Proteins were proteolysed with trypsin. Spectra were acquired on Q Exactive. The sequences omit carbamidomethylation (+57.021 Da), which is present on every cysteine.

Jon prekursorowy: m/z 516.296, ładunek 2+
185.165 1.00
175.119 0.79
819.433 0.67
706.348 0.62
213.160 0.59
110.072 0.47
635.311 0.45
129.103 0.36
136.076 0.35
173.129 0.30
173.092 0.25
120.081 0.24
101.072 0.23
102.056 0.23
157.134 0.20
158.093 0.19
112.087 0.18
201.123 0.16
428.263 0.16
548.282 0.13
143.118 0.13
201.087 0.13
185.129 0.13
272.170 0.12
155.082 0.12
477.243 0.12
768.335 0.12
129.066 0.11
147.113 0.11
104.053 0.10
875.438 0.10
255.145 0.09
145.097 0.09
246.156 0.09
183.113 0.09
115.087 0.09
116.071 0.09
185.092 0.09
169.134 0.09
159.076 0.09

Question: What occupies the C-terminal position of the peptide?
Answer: Arginine, R.

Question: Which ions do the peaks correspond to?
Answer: 175.119 is y1 +R; 477.243 is y4 +TSN; 548.282 is y5 +A; 635.311 is y6 +S; 706.348 is y7 +A; 819.433 is y8 +I; 213.160 is b2 +VI; 158.093 is y1-NH3; 185.165 is a2; 145.097 is internal-AT-CO; 155.082 is internal-AT-H2O; 157.134 is internal-IA-CO; 159.076 is internal-AS; 173.092 is internal-AT; 185.129 is internal-IA; 112.087 is immonium R-NH3

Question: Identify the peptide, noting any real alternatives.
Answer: VIIASATSNR
Confidence in the match: 0.99

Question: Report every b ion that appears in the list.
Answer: b2.

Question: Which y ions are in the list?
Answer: y1, y4, y5, y6, y7 and y8.